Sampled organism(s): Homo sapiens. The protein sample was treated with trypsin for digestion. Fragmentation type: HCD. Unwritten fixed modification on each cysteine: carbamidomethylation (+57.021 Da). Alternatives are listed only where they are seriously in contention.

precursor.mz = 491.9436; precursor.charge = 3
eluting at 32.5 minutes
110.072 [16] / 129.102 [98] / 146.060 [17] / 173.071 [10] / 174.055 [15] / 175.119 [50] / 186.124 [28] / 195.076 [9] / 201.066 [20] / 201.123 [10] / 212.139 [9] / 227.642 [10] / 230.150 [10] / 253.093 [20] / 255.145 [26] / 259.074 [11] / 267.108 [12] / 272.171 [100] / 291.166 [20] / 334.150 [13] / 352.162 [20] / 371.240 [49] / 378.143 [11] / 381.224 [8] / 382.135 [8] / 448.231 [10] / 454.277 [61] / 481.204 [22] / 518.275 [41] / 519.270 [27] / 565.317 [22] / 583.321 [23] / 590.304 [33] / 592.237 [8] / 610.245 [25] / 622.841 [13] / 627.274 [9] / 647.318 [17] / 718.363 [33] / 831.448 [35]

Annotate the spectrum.
y1 +R = 175.12, y3 +SW = 448.23, y4 +A = 519.27, y5 +A = 590.30, y6 +Q = 718.36, y7 +L = 831.45, y11 2+ = 622.84, b2 +TK = 230.15, b2-H2O = 212.14

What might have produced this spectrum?
TKDLGKLQAASWR - confident, 99%

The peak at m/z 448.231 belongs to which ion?
What appears at m/z 448.231 is y3, namely the last 3 residues (SWR), charge 1+.

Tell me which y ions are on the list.
y1, y3, y4, y5, y6, y7 and y11.